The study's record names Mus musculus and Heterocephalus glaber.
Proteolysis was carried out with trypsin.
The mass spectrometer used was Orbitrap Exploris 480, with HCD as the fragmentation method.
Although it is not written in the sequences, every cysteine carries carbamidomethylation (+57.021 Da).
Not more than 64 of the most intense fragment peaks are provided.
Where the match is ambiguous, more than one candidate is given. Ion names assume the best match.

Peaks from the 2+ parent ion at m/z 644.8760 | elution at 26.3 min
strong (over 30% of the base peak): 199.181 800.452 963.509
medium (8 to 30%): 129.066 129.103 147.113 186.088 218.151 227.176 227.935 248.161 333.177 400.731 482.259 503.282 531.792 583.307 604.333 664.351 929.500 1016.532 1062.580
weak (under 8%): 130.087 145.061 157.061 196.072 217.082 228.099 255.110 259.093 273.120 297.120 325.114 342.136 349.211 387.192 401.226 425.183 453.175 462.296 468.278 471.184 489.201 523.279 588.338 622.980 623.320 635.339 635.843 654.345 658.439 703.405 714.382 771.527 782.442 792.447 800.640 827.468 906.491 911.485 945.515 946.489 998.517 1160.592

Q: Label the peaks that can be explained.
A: 147.113 [y1], 248.161 [y2], 349.211 [y3], 462.296 [y4], 664.351 [y6], 792.447 [y7], 906.491 [y8], 963.509 [y9], 482.259 [y9^2], 1062.580 [y10], 531.792 [y10^2], 588.338 [y11^2], 227.176 [b2], 827.468 [b8], 129.103 [y1-18], 130.087 [y1-17], 945.515 [y9-18], 946.489 [y9-17], 523.279 [y10-17^2], 199.181 [a2]

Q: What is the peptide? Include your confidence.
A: LLVGNKSDLTTK
Posterior probability: 99%

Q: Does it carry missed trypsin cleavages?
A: Yes, 1; the enzyme did not cut after K6.

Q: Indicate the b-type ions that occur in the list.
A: b2 and b8.

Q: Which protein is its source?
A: Ras-related protein Rab-1B (Rab1b, Q9D1G1, Mus musculus), residues 117 to 128 (shared; other genes: 1).

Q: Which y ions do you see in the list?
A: y1, y2, y3, y4, y6, y7, y8, y9, y10 and y11.